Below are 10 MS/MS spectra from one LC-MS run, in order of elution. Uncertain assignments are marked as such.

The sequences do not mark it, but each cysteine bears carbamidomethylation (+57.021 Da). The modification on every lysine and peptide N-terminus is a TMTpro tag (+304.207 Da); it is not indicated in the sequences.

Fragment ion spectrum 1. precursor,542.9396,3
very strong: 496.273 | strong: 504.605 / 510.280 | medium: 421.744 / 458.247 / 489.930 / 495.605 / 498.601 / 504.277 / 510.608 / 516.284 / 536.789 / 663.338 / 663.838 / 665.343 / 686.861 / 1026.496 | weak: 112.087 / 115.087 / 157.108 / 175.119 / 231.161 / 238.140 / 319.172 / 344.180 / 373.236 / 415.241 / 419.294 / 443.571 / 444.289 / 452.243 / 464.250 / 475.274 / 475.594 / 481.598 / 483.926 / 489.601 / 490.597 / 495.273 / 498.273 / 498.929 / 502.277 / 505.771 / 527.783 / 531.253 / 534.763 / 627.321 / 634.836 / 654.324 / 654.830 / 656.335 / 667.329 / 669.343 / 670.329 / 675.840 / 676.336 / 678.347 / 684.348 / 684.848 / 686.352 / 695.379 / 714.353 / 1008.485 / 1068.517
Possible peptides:
- RPNTS[Phospho]PDRGSR - 90%
- RPNT[Phospho]SPDRGSR - 10%
Molecular formula: C56[13C]7H109N22[15N]2O24P | Error: +0.6 ppm | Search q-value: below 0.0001 | Stretches of unproven order: P2-S5, P6-D7, G9-S10
Marked peaks (top candidate): 510.28 (precursor-H3PO4^3), 458.25 (y4-NH3), 421.74 (b5-H3PO4^2), 319.17 (y3), 475.27 (y4), 344.18 (y6^2), 175.12 (y1), 669.34 (y6-H2O), 238.14 (y4^2), 670.33 (y6-NH3), 157.11 (y1-H2O), 112.09 (immonium R-NH3), 527.78 (b7-H3PO4^2), 231.16 (b1^2), 1068.52 (y10-H3PO4), 534.76 (y10-H3PO4^2)

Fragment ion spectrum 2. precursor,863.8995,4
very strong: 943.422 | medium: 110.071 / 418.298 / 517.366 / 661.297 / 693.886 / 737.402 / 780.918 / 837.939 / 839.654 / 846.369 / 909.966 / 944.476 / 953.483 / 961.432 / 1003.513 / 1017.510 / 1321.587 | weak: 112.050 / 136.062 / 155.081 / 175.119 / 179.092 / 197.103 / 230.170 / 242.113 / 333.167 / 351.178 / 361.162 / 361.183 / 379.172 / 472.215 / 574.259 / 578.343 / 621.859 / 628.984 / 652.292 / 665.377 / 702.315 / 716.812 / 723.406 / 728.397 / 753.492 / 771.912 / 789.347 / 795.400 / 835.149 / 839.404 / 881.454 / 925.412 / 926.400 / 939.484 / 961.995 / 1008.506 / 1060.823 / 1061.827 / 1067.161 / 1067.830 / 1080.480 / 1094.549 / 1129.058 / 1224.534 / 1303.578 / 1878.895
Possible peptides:
- LVPRPGSGSSSGSSNSGSQPGSHPGSQSGS[Phospho]GER - 55%
- LVPRPGSGSSSGSSNSGSQPGSHPGSQS[Phospho]GSGER - 40%
Marked peaks (top candidate): 943.42 (y10-H3PO4), 839.65 (precursor-H3PO4^4 13C), 1321.59 (y14-H3PO4), 661.30 (y14-H3PO4^2), 1017.51 (b19^2), 110.07 (immonium H), 953.48 (b18^2), 837.94 (b15^2), 418.30 (b1), 780.92 (b14^2), 909.97 (b17^2), 846.37 (y9-H3PO4), 737.40 (b13^2), 517.37 (b2), 693.89 (b12^2), 944.48 (b18-H2O^2), 839.40 (precursor-H3PO4^4), 175.12 (y1), 361.18 (y3), 1008.51 (b19-H2O^2), 379.17 (int PGSH), 242.11 (int PGS), 1224.53 (y13-H3PO4), 789.35 (y8-H3PO4), 881.45 (b16^2), 472.22 (y10-H3PO4^2), 728.40 (b13-H2O^2), 578.34 (b9^2), 665.38 (b11^2), 621.86 (b10^2), 1080.48 (y11-H3PO4), 771.91 (b14-H2O^2), 1094.55 (b21^2), 702.32 (y7-H3PO4), 155.08 (int PG), 1129.06 (b22-H2O^2), 753.49 (b4-NH3), 574.26 (y6-H3PO4)

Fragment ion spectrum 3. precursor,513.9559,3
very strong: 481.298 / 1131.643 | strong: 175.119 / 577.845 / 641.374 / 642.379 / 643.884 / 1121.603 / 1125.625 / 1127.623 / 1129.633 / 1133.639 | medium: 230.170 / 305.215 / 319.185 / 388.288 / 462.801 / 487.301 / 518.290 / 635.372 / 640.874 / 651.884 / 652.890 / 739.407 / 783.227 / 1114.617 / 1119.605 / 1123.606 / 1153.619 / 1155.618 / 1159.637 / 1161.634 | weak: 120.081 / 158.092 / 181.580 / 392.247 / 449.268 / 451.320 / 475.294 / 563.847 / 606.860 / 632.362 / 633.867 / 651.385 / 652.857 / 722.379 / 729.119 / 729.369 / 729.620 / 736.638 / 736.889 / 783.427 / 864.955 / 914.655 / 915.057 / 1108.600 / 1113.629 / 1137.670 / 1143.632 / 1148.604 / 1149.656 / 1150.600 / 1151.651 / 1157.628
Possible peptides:
- SGS[Phospho]FGKLR - 99%
Molecular formula: C53[13C]14H113N14[15N]4O20P | Error: -0.6 ppm | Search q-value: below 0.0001 | Stretches of unproven order: F4-L7
Marked peaks: 481.30 (precursor-H3PO4^3), 175.12 (y1), 577.85 (b6-H3PO4^2), 305.22 (cleaved tag), 518.29 (b3-H3PO4), 462.80 (y5^2), 392.25 (b1), 722.38 (b5-H3PO4), 158.09 (y1-NH3), 120.08 (immonium F), 449.27 (b2)

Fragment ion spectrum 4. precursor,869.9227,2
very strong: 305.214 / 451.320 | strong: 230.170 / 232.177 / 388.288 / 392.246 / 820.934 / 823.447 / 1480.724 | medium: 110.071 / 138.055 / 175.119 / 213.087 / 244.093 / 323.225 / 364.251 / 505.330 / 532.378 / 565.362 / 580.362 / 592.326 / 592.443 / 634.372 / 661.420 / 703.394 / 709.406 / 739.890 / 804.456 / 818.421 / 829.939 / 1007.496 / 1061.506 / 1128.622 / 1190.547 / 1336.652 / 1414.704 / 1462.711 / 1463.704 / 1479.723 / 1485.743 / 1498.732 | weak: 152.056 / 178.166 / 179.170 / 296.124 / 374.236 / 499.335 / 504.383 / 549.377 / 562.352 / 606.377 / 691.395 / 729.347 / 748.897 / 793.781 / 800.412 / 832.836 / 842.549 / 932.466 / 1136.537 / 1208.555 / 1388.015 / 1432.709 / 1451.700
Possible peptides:
- SLES[Phospho]DNEEK - 99%
Molecular formula: C57[13C]14H118N13[15N]4O30P | Error: -0.6 ppm | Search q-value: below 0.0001 | Stretches of unproven order: S4-D5
Marked peaks: 305.21 (cleaved tag), 451.32 (y1), 820.93 (precursor-H3PO4^2), 392.25 (b1), 823.45 (y4), 505.33 (b2), 580.36 (y2), 1190.55 (b8-H3PO4), 818.42 (b5-H3PO4), 1061.51 (b7-H3PO4), 634.37 (b3), 703.39 (b4-H3PO4), 1007.50 (y6-H3PO4), 709.41 (y3), 364.25 (a1), 932.47 (b6-H3PO4), 1136.54 (y7-H3PO4), 691.40 (y3-H2O), 562.35 (y2-H2O), 606.38 (a3)

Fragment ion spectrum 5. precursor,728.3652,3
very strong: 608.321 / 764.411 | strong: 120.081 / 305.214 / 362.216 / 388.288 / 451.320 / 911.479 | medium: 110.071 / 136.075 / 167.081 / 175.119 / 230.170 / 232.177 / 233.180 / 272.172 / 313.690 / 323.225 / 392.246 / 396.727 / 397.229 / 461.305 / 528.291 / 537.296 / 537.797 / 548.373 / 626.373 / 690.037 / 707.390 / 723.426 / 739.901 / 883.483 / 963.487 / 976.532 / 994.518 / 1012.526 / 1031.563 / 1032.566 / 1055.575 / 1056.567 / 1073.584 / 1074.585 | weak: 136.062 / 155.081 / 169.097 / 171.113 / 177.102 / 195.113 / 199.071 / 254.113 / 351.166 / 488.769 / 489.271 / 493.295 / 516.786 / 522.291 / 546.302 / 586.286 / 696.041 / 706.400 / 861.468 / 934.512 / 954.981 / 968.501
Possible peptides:
- STDVGFTPPSS[Phospho]PPTRPR - 98%
Molecular formula: C86[13C]7H149N24[15N]2O32P | Error: -0.3 ppm | Stretches of unproven order: P8-S11, P13-R15
Marked peaks: 764.41 (b5), 608.32 (b3), 120.08 (immonium F), 305.21 (cleaved tag), 362.22 (y6^2), 911.48 (b6), 707.39 (b4), 723.43 (y6), 272.17 (y2), 537.80 (y10-H3PO4^2 13C), 175.12 (y1), 537.30 (y10-H3PO4^2), 1074.59 (y10-H3PO4 13C), 883.48 (a6), 1073.58 (y10-H3PO4), 976.53 (y9-H3PO4), 313.69 (y5^2), 392.25 (b1), 1012.53 (b7), 994.52 (b7-H2O), 396.73 (y7-H3PO4^2), 626.37 (y5), 706.40 (y6-NH3), 489.27 (y9-H3PO4^2 13C), 493.30 (b2), 586.29 (y10^2), 488.77 (y9-H3PO4^2), 195.11 (int PP)

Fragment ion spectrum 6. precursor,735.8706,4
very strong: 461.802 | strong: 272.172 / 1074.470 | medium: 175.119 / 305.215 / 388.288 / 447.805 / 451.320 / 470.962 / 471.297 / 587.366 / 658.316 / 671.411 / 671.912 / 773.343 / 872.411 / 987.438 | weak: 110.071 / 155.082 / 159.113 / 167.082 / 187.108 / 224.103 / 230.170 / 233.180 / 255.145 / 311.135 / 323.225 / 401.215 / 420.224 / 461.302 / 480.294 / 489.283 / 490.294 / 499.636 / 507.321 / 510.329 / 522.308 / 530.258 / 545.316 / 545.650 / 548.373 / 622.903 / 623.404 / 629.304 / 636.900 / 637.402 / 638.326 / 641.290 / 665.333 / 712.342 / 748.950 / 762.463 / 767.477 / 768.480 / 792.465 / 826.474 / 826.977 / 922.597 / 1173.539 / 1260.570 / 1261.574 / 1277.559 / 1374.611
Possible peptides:
- GGAKPPGVS[Phospho]PGSSVSDVDQEEPR - 98%
Molecular formula: C109[13C]14H201N30[15N]4O46P | Error: +0.3 ppm | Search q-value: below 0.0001 | Stretches of unproven order: G1-A3, P6-G7, S9-S12
Marked peaks: 461.80 (b4^2), 272.17 (y2), 1074.47 (y9), 658.32 (y5), 773.34 (y6), 587.37 (b7^2), 305.22 (cleaved tag), 671.91 (b9-H3PO4^2 13C), 671.41 (b9-H3PO4^2), 872.41 (y7), 175.12 (y1), 987.44 (y8), 255.15 (y2-NH3), 510.33 (b5^2), 922.60 (b4), 637.40 (b8^2 13C), 636.90 (b8^2), 401.22 (y3), 490.29 (b3), 1261.57 (y11 13C), 530.26 (y4), 1173.54 (y10), 159.11 (int SV-CO), 187.11 (int SV), 155.08 (int PG), 641.29 (y5-NH3), 1260.57 (y11)

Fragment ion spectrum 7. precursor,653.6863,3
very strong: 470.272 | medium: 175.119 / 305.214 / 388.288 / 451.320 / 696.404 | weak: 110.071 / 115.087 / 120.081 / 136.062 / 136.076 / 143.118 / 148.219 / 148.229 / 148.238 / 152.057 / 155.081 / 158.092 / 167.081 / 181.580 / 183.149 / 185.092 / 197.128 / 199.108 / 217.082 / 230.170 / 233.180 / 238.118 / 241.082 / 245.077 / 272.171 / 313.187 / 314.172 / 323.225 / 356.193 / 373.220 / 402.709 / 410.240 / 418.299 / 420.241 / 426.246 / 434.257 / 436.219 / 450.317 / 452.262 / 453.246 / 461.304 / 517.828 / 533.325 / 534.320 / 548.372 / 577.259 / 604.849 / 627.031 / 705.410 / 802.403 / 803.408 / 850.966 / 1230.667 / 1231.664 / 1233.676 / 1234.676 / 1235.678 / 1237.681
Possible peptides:
- DLKS[Phospho]LEDPPTR - 99%
Molecular formula: C70[13C]14H142N17[15N]4O29P | Error: -0.0 ppm | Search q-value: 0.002 | Stretches of unproven order: K3-D7, P9-T10
Marked peaks: 470.27 (y4), 696.40 (b7-H3PO4^2), 175.12 (y1), 305.21 (cleaved tag), 453.25 (y4-NH3), 420.24 (b1), 245.08 (int ED), 452.26 (y4-H2O), 356.19 (y3-NH3), 217.08 (int ED-CO), 533.33 (b2), 373.22 (y3), 158.09 (y1-NH3), 199.11 (int PT), 517.83 (b4-H3PO4^2)

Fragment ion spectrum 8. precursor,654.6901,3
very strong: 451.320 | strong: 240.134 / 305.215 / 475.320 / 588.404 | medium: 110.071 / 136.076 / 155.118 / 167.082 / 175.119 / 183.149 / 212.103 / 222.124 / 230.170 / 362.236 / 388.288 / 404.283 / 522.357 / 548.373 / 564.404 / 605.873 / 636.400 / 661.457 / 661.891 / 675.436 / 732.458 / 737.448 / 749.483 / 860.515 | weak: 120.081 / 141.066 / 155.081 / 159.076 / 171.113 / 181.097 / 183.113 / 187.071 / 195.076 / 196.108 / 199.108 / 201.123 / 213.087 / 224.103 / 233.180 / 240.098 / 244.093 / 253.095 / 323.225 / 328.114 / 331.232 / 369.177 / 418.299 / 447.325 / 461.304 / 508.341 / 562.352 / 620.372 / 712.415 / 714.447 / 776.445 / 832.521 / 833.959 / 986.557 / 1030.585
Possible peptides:
- GLLSGQTS[Phospho]PTNAK - 85%
- GLLSGQT[Phospho]SPTNAK - 10%
Molecular formula: C69[13C]14H143N18[15N]4O29P | Error: +0.2 ppm | Stretches of unproven order: T7-P9
Marked peaks (top candidate): 451.32 (y1), 475.32 (b2), 305.22 (cleaved tag), 588.40 (b3), 860.52 (b6), 522.36 (y2), 636.40 (y3), 675.44 (b4), 737.45 (y4), 732.46 (b5), 362.24 (b1), 832.52 (a6), 1030.59 (b8-H3PO4), 447.33 (a2), 714.45 (b5-H2O)

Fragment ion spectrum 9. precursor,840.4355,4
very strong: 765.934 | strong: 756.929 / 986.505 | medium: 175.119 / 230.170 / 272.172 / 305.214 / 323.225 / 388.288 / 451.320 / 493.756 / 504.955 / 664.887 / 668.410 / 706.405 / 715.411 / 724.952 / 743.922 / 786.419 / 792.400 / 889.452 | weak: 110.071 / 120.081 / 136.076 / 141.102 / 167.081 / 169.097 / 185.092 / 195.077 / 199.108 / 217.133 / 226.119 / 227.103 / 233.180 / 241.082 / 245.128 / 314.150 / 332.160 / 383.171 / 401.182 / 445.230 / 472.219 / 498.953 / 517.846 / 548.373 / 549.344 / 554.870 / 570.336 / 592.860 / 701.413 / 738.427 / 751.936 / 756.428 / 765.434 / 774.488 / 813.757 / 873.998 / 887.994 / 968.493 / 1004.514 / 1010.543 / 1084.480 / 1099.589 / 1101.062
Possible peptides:
- SKVSSSSGTTPFSSAAALPPGSYAS[Phospho]LGR - 50%
- SKVSSSSGTTPFSSAAALPPGS[Phospho]YASLGR - 40%
Marked peaks (top candidate): 765.93 (b10^2), 986.51 (y10-H3PO4), 756.93 (b10-H2O^2), 715.41 (b9^2), 493.76 (y10-H3PO4^2), 305.21 (cleaved tag), 706.41 (b9-H2O^2), 792.40 (y8-H3PO4), 889.45 (y9-H3PO4), 664.89 (b8^2), 175.12 (y1), 217.13 (int PF-CO), 136.08 (immonium Y), 245.13 (int PF), 120.08 (immonium F), 887.99 (b12^2), 1099.59 (y11-H3PO4), 592.86 (b6^2), 1084.48 (y10), 549.34 (b5^2), 332.16 (int PFS), 445.23 (y9-H3PO4^2), 314.15 (int PFS-H2O), 1010.54 (b15^2), 199.11 (int TP)

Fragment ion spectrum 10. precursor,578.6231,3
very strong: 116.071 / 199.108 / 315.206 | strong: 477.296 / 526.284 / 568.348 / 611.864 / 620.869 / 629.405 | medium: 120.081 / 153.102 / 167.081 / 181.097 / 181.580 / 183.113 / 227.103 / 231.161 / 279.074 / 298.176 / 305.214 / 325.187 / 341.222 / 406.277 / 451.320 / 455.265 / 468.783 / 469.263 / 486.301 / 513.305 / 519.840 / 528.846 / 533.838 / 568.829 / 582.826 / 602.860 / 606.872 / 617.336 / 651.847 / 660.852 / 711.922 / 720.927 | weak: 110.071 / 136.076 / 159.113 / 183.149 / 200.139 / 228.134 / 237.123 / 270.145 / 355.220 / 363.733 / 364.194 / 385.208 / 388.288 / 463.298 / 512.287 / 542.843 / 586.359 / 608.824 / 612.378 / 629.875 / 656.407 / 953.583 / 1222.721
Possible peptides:
- RVS[Phospho]PLNLSSVT[Phospho]P - 95%
Molecular formula: C63[13C]7H123N17[15N]2O27P2 | Error: -0.7 ppm | Stretches of unproven order: V2-S3, P4-L5, S8-T11
Marked peaks: 116.07 (y1), 315.21 (b3-H3PO4^2), 199.11 (y2-H3PO4), 526.28 (b6^2), 477.30 (b6-H3PO4^2), 629.41 (b3-H3PO4), 620.87 (b9-H3PO4^2), 617.34 (b8-H2O^2), 533.84 (b7-H3PO4^2), 582.83 (b7^2), 298.18 (y3-H3PO4), 469.26 (b5^2), 231.16 (b1^2), 325.19 (int PLN), 305.21 (cleaved tag), 279.07 (y2-H2O), 660.85 (b9-H2O^2), 364.19 (b3^2), 385.21 (y4-H3PO4), 363.73 (b4-H3PO4^2), 953.58 (b6-H3PO4), 228.13 (int LN), 200.14 (int LN-CO)

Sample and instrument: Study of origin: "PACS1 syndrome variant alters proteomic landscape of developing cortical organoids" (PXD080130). The sample was sourced from Homo sapiens. Conditions of this sample: material: cortical organoids. Enzyme: trypsin. Spectra were acquired by HCD fragmentation; the instrument was Orbitrap Fusion Lumos.